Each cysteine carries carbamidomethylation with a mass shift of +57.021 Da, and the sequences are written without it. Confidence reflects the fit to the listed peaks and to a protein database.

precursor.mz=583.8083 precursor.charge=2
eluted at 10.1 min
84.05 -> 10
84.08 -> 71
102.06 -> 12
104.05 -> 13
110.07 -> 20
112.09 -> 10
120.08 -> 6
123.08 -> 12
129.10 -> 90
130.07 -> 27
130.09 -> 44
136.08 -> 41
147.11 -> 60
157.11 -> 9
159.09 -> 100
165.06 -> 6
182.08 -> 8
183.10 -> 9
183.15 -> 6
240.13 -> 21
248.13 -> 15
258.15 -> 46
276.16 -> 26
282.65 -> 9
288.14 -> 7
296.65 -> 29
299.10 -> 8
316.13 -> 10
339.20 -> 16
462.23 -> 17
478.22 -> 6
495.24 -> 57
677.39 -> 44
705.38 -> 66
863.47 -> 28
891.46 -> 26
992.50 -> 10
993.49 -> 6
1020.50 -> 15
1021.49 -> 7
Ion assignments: 147.11 = y1 | 276.16 = y2 | 462.23 = y3 | 495.24 = b4 | 248.13 = b4(2+) | 296.65 = b5(2+) | 705.38 = b6 | 891.46 = b7 | 1020.50 = b8 | 129.10 = y1-H2O | 130.09 = y1-NH3 | 258.15 = y2-H2O | 992.50 = y8-H2O | 993.49 = y8-NH3 | 478.22 = b4-NH3 | 288.14 = b5-NH3(2+) | 677.39 = a6 | 863.47 = a7 | 316.13 = int. WE | 84.05 = E-H2O immonium | 84.08 = K-NH3 immonium | 102.06 = E immonium | 110.07 = H immonium | 112.09 = R-NH3 immonium | 159.09 = W immonium
Candidate peptides: {"RHSNPLWEK": 0.99}
Modifications: none; Chemical formula: C52H79N17O14; Calculated mass: 1165.5992 Da; Mass error: +2.4 ppm; Backbone bonds with an ion: 5 of 8; Observed mass: 1165.602 Da; Order not shown by the fragments: R1-N4

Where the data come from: Species: Nitrospira moscoviensis. The sample: strain: M-1; genome: NZ_CP011801.1; material: cells; medium: NOB mineral salts medium with nitrite; setting: membrane bioreactor, steady state; extract: membrane protein fraction (DDM solubilised). For digestion, trypsin was used. The mass spectrometer was Q Exactive.